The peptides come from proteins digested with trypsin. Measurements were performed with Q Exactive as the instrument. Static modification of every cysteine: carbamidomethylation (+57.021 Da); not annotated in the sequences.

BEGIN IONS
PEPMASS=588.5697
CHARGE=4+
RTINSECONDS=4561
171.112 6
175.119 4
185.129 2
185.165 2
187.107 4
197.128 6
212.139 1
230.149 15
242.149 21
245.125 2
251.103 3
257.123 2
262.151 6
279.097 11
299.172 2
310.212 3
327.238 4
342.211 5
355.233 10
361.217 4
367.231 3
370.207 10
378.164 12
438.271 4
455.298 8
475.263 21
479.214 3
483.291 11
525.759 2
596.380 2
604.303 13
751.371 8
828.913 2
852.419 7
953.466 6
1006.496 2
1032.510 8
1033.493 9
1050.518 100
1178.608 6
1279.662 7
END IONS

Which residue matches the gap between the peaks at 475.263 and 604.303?
Between the peaks lies a gap of 129.040, matching glutamate (E), for which the residue mass is 129.043.

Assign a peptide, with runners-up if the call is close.
GALGALLVYDVTKPTTFENVSR, probability 0.99

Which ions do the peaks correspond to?
171.112 [int. LG]; 175.119 [y1]; 185.129 [int. AL]; 187.107 [int. VS]; 212.139 [int. TK-H2O]; 230.149 [int. TK]; 242.149 [b3]; 245.125 [y2-NH3]; 251.103 [int. YD-CO]; 262.151 [y2]; 279.097 [int. YD]; 299.172 [b4]; 342.211 [a5]; 355.233 [int. LGAL]; 361.217 [y3]; 370.207 [b5]; 378.164 [int. VYD]; 455.298 [a6]; 475.263 [y4]; 479.214 [int. YDVT]; 483.291 [b6]; 525.759 [y9++]; 596.380 [b7]; 604.303 [y5]; 751.371 [y6]; 828.913 [y14++]; 852.419 [y7]; 953.466 [y8]; 1032.510 [y9-H2O]; 1033.493 [y9-NH3]; 1050.518 [y9]; 1178.608 [y10]; 1279.662 [y11]

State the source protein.
Ras-related protein RABA2a (RABA2A, O04486), residues 84 to 105 (shared; other genes: 1).